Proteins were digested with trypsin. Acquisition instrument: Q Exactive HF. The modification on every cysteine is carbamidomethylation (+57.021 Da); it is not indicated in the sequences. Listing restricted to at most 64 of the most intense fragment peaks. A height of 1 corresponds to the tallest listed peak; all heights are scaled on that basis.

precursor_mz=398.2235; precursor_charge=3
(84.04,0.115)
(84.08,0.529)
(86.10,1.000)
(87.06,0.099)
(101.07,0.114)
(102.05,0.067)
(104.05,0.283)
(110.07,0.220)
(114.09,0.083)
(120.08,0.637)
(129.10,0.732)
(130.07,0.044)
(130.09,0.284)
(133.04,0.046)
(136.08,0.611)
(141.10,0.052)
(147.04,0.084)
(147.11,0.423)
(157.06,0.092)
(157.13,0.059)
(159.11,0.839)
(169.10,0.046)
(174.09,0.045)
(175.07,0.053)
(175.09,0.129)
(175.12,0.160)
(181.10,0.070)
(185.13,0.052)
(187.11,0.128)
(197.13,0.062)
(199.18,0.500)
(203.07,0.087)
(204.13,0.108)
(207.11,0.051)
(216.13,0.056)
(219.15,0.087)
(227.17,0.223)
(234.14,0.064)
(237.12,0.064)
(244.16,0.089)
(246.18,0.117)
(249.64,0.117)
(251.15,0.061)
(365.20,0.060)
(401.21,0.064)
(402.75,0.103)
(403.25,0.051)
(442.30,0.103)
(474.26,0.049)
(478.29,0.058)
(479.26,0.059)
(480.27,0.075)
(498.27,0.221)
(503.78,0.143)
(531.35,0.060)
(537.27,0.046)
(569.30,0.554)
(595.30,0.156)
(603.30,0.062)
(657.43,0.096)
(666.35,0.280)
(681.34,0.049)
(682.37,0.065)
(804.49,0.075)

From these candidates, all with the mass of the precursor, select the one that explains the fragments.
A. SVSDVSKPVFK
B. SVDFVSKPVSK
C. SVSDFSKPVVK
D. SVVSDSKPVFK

C (SVSDFSKPVVK).

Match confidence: 99%
Explained peaks: 147.11: y1+, 246.18: y2+, 442.30: y4+, 657.43: y6+, 804.49: y7+, 402.75: y7++, 503.78: y9++, 187.11: b2+, 129.10: y1-H2O+, 130.09: y1-NH3+, 169.10: b2-H2O+, 159.11: a2+, 84.08: K-NH3 immonium, 120.08: F immonium